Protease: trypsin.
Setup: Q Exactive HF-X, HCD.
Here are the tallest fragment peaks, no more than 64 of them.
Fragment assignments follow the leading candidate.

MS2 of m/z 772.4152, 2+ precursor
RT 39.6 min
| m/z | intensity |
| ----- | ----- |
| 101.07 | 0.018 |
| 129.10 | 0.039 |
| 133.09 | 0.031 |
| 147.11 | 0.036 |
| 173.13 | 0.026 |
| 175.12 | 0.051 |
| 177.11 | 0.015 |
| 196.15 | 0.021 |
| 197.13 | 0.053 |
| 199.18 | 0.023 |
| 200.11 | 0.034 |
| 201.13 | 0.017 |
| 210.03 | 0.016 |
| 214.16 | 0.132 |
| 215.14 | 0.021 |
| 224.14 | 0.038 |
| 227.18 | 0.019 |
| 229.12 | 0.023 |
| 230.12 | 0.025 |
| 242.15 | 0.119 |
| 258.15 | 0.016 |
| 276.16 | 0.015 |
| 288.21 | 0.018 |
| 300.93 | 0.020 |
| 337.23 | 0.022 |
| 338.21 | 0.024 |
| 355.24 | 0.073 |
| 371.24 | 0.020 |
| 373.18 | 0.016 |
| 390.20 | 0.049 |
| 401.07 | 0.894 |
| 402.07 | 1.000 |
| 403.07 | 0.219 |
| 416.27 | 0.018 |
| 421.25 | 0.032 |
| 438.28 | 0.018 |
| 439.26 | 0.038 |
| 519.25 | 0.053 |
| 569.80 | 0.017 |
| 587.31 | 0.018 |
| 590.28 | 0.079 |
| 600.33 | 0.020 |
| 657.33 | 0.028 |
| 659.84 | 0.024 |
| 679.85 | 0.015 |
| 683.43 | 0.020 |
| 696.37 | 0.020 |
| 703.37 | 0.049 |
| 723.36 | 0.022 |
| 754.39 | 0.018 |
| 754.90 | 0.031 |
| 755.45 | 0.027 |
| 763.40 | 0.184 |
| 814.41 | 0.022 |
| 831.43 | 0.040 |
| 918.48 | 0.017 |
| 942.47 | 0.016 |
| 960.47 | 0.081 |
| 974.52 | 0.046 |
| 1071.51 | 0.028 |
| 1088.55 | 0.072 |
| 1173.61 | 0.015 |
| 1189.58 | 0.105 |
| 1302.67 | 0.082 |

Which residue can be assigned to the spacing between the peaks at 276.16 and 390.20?
Peak-to-peak difference 114.04; matches asparagine (N), residue mass 114.04.

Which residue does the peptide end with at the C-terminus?
The residue is lysine (K).

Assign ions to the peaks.
m/z 147.11: y1
m/z 276.16: y2
m/z 390.20: y3
m/z 519.25: y4
m/z 590.28: y5
m/z 703.37: y6
m/z 831.43: y7
m/z 960.47: y8
m/z 1189.58: y10
m/z 1302.67: y11
m/z 242.15: b2
m/z 355.24: b3
m/z 129.10: y1-H2O
m/z 258.15: y2-H2O
m/z 373.18: y3-NH3
m/z 814.41: y7-NH3
m/z 942.47: y8-H2O
m/z 1071.51: y9-NH3
m/z 224.14: b2-H2O
m/z 337.23: b3-H2O
m/z 338.21: b3-NH3
m/z 438.28: b4-H2O
m/z 439.26: b4-NH3
m/z 696.37: b6-NH3
m/z 101.07: a1
m/z 214.16: a2
m/z 763.40: precursor-H2O²⁺

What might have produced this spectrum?
QLLTQEQLAENEK
Match probability: 99%

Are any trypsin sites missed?
Count: 0.